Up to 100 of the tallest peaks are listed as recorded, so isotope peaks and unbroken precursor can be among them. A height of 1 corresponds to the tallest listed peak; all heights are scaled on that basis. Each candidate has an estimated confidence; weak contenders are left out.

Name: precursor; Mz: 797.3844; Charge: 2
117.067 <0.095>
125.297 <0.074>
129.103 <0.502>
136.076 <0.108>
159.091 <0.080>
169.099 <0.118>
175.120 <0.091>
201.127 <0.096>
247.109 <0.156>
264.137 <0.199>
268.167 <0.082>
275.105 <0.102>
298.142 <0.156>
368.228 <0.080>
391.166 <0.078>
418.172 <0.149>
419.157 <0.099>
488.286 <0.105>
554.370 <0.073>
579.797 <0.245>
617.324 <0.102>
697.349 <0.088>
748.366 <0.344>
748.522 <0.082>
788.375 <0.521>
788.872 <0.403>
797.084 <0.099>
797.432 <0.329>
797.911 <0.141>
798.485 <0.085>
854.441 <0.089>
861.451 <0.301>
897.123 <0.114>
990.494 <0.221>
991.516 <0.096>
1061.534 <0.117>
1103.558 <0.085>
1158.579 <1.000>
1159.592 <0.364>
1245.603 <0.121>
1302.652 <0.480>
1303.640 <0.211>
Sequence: QYGSPAEIMEEIAR (confidence 0.99)
Modified residues: none; Calculated monoisotopic mass: 1592.7505 Da; Matched intensity: 66%; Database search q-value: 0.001; From protein: Formate dehydrogenase (NADP) alpha subunit (SAMN02745219_03250, A0A1M6LVE9); Protein positions: 338-351; Specificity: one end was not made by the enzyme
Labelled peaks: y1 (175.120) | y4 (488.286) | y5 (617.324) | y6 (748.366) | y7 (861.451) | y8 (990.494) | y9 (1061.534) | y10 (1158.579) | y10²⁺ (579.797) | y11 (1245.603) | y12 (1302.652) | b2-NH3 (275.105) | b4-H2O (418.172) | b4-NH3 (419.157) | a2 (264.137) | parent-H2O²⁺ (788.375) | PA internal (169.099) | PAE internal (298.142) | imm(Y) (136.076) | parent-H2O²⁺ isotope (788.872) | y10 isotope (1159.592)

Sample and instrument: Organism of origin: Desulfofundulus sp. TPOSR. Recorded for this sample: strain: TPOSR (DSM 110707); genome: GCF_011393055.1; material: cells; treatment: methanol (20 mM) as electron donor; time: mid-exponential phase. Digestion was done with trypsin. Spectra were recorded on Orbitrap Exploris 480 using HCD fragmentation.